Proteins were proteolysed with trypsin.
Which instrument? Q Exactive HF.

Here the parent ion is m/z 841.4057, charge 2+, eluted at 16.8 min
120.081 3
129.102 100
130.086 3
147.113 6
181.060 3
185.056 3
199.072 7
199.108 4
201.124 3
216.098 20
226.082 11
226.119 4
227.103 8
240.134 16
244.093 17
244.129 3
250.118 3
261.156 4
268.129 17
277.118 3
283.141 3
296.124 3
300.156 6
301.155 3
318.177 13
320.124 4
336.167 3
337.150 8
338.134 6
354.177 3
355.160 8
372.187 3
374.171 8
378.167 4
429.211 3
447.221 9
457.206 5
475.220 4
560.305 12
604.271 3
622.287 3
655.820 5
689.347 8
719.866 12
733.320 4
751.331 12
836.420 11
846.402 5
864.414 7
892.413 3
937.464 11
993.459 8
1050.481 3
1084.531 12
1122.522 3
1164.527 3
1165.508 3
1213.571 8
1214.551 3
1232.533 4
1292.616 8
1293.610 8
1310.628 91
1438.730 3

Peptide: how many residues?
14 amino acid residues.

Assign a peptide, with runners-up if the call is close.
NEKPEFTFELEGNK
Conf.: high

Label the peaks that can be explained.
| m/z | ion |
|---|---|
| 120.081 | Imm-F |
| 129.102 | y1-18 |
| 130.086 | y1-17 |
| 147.113 | y1 |
| 199.108 | int PE-28 |
| 216.098 | a2 |
| 226.082 | b2-18 |
| 227.103 | int PE |
| 244.093 | b2 |
| 244.129 | y2-17 |
| 261.156 | y2 |
| 277.118 | int EF |
| 300.156 | int LEG |
| 301.155 | y3-17 |
| 318.177 | y3 |
| 354.177 | b3-18 |
| 355.160 | b3-17 |
| 372.187 | b3 |
| 374.171 | int PEF |
| 378.167 | int EFT |
| 429.211 | y4-18 |
| 447.221 | y4 |
| 475.220 | int PEFT |
| 560.305 | y5 |
| 622.287 | int PEFTF |
| 655.820 | y11^2+ |
| 689.347 | y6 |
| 719.866 | y12^2+ |
| 751.331 | int PEFTFE |
| 836.420 | y7 |
| 846.402 | b7 |
| 937.464 | y8 |
| 1084.531 | y9 |
| 1122.522 | b9 |
| 1213.571 | y10 |
| 1292.616 | y11-18 |
| 1293.610 | y11-17 |
| 1310.628 | y11 |
| 1438.730 | y12 |

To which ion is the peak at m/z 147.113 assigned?
m/z 147.113 is due to y1, that is, the last residue (K), charge 1+.

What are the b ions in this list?
b2, b3, b7 and b9.

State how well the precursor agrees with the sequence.
The mass error is -1.6 ppm, as the calculated m/z is 841.4070.

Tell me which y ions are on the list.
y1, y2, y3, y4, y5, y6, y7, y8, y9, y10, y11 and y12.